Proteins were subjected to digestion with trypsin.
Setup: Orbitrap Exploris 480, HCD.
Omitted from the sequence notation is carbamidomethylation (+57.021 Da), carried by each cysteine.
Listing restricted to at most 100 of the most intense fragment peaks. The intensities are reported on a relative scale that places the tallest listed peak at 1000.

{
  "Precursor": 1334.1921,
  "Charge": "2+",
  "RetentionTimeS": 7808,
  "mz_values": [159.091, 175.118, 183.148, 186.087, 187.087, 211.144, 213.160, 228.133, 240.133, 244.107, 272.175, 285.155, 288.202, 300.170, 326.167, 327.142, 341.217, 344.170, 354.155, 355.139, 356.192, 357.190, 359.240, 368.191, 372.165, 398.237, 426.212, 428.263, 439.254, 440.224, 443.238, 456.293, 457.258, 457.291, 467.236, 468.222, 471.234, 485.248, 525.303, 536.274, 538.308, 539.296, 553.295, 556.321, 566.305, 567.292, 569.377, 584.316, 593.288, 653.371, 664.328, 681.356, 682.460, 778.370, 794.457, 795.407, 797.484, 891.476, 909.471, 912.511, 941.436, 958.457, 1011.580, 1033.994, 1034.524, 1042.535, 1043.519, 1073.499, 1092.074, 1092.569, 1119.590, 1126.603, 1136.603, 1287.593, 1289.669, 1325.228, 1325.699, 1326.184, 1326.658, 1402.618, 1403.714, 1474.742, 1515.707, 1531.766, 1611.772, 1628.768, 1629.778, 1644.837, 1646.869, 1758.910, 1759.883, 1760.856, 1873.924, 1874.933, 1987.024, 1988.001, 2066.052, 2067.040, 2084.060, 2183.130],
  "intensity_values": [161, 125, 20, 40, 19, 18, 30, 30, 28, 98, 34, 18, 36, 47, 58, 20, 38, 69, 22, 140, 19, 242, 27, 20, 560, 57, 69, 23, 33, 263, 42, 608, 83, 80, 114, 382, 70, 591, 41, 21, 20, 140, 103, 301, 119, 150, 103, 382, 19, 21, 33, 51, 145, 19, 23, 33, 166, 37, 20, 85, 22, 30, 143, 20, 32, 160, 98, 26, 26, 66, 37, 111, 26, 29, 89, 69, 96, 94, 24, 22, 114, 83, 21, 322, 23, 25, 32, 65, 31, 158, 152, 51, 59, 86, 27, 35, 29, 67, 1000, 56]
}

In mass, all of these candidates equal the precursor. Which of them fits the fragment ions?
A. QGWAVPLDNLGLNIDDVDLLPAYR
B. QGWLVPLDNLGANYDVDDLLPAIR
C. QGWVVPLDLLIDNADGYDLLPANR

B - QGWLVPLDNLGANYDVDDLLPAIR. Ion matches (b and y): 5 for A, 29 for B and 5 for C.

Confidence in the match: confident, 99%
Annotated peaks: 175.118 [y1] | 288.202 [y2] | 359.240 [y3] | 456.293 [y4] | 569.377 [y5] | 682.460 [y6] | 797.484 [y7] | 912.511 [y8] | 1011.580 [y9] | 1126.603 [y10] | 1289.669 [y11] | 1403.714 [y12] | 1474.742 [y13] | 1531.766 [y14] | 1644.837 [y15] | 1758.910 [y16] | 1873.924 [y17] | 1987.024 [y18] | 2084.060 [y19] | 1042.535 [y19 2+] | 2183.130 [y20] | 1092.074 [y20 2+] | 186.087 [b2] | 372.165 [b3] | 485.248 [b4] | 584.316 [b5] | 794.457 [b7] | 909.471 [b8] | 1136.603 [b10] | 2066.052 [y19-H2O] | 2067.040 [y19-NH3] | 354.155 [b3-H2O] | 355.139 [b3-NH3] | 467.236 [b4-H2O] | 468.222 [b4-NH3] | 566.305 [b5-H2O] | 567.292 [b5-NH3] | 891.476 [b8-H2O] | 1119.590 [b10-NH3] | 344.170 [a3] | 457.258 [a4] | 556.321 [a5] | 183.148 [int(PL-CO)] | 211.144 [int(PL)] | 213.160 [int(LV)] | 228.133 [int(NL)] | 244.107 [int(GW)] | 272.175 [int(WL-CO)] | 285.155 [int(NLG)] | 300.170 [int(WL)] | 356.192 [int(NLGA)] | 357.190 [int(GWL)] | 439.254 [int(DLLP)] | 553.295 [int(PLDNL)] | 159.091 [W immonium] | 1092.569 [y20 2+ isotope] | 1874.933 [y17 isotope]